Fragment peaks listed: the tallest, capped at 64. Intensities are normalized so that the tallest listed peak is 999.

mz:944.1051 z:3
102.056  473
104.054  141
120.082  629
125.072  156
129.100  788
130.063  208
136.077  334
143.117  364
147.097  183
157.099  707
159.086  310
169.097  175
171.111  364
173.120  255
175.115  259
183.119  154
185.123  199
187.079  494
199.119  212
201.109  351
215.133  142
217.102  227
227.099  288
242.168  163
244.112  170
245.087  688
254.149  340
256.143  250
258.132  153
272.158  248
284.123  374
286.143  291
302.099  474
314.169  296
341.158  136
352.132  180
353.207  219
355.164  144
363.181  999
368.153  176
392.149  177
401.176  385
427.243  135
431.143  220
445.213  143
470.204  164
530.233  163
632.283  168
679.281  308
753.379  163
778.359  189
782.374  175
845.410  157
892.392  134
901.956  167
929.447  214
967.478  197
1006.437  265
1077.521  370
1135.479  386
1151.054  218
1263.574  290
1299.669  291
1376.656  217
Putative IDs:
- VGEDEFGYMLAEILKENNVNSDGMR [confident]
Modifications: none; Elemental formula: C120H188N32O43S2; Error: -0.5 ppm; Matched intensity: 47%; Observed mass: 2829.293 Da
Assignments:
363.18  y3
129.10  a2
157.10  b2
120.08  imm F
302.10  int. GED
102.06  imm E
1135.48  y10
1077.52  y19^2
136.08  imm Y
679.28  y6
314.17  int. LAE
286.14  b3
1263.57  y11
1006.44  y9
431.14  int. GEDE
1151.05  y20^2
1376.66  y12
967.48  y17^2
352.13  int. GYM
901.96  y16^2
845.41  y15^2
445.21  int. MLAE
104.05  imm M
892.39  y8

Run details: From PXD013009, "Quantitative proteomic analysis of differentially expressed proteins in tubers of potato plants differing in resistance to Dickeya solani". The specimen is from Solanum tuberosum. The study compares tuber proteomes of potato cultivars and diploid Solanum hybrid clones that are highly resistant or susceptible to the soft-rot bacterium Dickeya solani. Tubers were wounded and inoculated with bacteria, mock-inoculated with water, or left intact, and sampled 8 hours later for label-free proteomics. Experimental condition: material: tuber tissue. Proteolysis: trypsin. Acquisition was done on Q Exactive.